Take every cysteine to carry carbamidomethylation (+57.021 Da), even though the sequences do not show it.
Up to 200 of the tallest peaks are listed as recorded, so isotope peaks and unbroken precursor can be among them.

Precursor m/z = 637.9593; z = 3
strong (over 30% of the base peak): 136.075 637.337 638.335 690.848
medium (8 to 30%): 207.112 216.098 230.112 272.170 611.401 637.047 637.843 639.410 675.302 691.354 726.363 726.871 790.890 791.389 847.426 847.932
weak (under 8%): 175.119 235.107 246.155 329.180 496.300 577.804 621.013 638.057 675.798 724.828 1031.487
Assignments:
175.119  y1 +R
246.155  y2 +A
496.300  y4 +HI
1031.487  y8
675.302  y11^2+ +CSA
724.828  y12^2+ +V
235.107  b2 +AY
207.112  a2
329.180  internal TQV
136.075  immonium Y
675.798  y11^2+ isotope
Suggested sequence: AYTQVCSANEEYHIAR
Assignment confidence: 90%
PTMs: only the fixed ones
Backbone bonds with an ion: 7 of 15
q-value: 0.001
Protein match: Efflux transporter (PP_0179, Q88RF1)
Position in protein: 180-195
Species: Pseudomonas putida
Order not fixed by the main ion series: A1-Y2, T3-Q4, C6-A8, N9-Y12, H13-I14

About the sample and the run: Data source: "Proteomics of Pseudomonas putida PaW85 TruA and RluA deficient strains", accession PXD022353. Taxon: Pseudomonas putida KT2440. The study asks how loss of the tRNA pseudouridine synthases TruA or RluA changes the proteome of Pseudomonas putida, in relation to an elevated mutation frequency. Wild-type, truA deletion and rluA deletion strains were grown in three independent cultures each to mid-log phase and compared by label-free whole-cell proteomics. Sample conditions: strain: PaW85 (KT2440 isogenic); material: whole cells; genotype: rluA deletion; medium: M9 glucose + casamino acids; time: mid-log phase. Digested with trypsin. Note that the instrument was LTQ Orbitrap XL.